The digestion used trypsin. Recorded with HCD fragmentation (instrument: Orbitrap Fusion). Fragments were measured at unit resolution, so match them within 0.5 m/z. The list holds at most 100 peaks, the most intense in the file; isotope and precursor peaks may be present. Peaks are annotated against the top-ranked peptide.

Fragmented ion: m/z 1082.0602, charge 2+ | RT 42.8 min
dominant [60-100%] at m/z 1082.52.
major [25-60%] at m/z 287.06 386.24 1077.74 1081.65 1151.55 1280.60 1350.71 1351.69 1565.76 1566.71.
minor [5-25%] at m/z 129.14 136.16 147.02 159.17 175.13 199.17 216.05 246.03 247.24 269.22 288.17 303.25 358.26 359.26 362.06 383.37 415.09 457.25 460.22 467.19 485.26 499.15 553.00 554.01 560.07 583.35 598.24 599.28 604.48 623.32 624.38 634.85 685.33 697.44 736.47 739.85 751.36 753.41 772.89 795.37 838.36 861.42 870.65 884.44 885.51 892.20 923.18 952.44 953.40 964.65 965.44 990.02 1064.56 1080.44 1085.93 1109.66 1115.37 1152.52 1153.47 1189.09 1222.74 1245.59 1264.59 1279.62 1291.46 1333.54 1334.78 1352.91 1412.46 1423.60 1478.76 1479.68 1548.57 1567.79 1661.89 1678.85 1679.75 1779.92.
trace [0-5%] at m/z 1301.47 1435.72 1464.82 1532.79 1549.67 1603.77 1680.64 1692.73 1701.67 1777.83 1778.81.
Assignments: 136.16 -> Y immonium, 175.13 -> y1, 216.05 -> b2, 246.03 -> y2, 287.06 -> b3, 358.26 -> a4, 359.26 -> y3, 386.24 -> b4, 457.25 -> a5, 460.22 -> y4, 467.19 -> b5-H2O, 485.26 -> b5, 598.24 -> b6, 623.32 -> y5, 624.38 -> y5 isotope, 685.33 -> b7, 739.85 -> y13^2+, 751.36 -> y6, 795.37 -> b8-H2O, 838.36 -> y7, 884.44 -> b9, 952.44 -> y8, 953.40 -> y8 isotope, 1151.55 -> y10, 1152.52 -> y10 isotope, 1279.62 -> y11, 1350.71 -> y12, 1351.69 -> y12 isotope, 1478.76 -> y13, 1479.68 -> y13 isotope, 1565.76 -> y14, 1678.85 -> y15, 1679.75 -> y15 isotope, 1777.83 -> y16, 1778.81 -> y16 isotope
Proposed sequence: SQAVVLSQAQAQNSQYTLAR (0.99)
Formula: C91H151N29O32
Calculated mass: 2162.1080 Da
Explained intensity: 46%
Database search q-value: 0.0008
Observed mass: 2162.106 Da
Cleavage: one end was not made by the enzyme
Order not fixed by the main ion series: S1-Q2, A11-Q12